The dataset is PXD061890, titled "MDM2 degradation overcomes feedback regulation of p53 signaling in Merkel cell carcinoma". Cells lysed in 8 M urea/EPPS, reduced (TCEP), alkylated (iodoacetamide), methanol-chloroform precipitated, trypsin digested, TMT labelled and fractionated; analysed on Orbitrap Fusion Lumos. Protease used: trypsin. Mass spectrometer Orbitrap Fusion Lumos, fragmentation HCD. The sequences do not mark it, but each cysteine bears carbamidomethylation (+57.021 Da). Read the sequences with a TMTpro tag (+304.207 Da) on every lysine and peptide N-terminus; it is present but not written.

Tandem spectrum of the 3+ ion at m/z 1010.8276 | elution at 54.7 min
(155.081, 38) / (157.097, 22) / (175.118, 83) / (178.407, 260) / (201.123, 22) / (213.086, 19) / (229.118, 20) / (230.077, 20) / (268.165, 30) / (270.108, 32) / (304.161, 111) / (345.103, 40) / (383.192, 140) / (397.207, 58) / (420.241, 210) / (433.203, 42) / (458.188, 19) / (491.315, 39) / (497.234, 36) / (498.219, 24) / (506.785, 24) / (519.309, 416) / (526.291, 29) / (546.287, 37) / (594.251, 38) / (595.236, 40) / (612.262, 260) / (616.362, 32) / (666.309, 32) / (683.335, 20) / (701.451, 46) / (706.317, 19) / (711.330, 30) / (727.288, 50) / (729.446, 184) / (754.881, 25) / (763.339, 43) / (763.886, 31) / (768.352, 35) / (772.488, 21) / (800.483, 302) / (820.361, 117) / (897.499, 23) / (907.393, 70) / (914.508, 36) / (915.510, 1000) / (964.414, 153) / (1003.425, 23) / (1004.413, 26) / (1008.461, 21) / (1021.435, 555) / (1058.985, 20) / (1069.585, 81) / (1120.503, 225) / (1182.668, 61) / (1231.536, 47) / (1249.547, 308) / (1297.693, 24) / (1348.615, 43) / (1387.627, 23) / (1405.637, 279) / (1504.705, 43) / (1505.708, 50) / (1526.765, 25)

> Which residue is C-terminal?
R, arginine.

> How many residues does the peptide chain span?
It has 27 residues.

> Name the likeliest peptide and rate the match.
DVPLADPGLDNDVGVEVGGSGGCLEER [99%]

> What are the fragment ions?
internal PG 155.081, internal VG 157.097, y1 175.118, internal LD-28 201.123, internal DP 213.086, internal LD 229.118, internal DN 230.077, internal PGL 268.165, internal DPG 270.108, y2 304.161, internal DND 345.103, internal DPGL 383.192, internal PLAD 397.207, b1 420.241, y3 433.203, internal LDND 458.188, a2 491.315, internal PGLDN 497.234, b2 519.309, y4 546.287, internal PGLDND 612.262, b3 616.362, a4 701.451, y5 706.317, b4 729.446, y6 763.339, a5 772.488, b5 800.483, y7 820.361, b6-18 897.499, y8 907.393, b6 915.510, y9 964.414, y10-18 1003.425, y10-17 1004.413, y10 1021.435, b8 1069.585, y11 1120.503, b9 1182.668, y12-18 1231.536, y12 1249.547, b10 1297.693, y13 1348.615, y14-18 1387.627, y14 1405.637, y15 1504.705, y15 13C 1505.708, b12 1526.765

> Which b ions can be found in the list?
b1, b2, b3, b4, b5, b6, b8, b9, b10 and b12.

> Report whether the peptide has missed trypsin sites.
No missed cleavages.

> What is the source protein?
Mid1-interacting protein 1 (MID1IP1, Q9NPA3), residues 40 to 66.

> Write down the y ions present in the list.
y1, y2, y3, y4, y5, y6, y7, y8, y9, y10, y11, y12, y13, y14 and y15.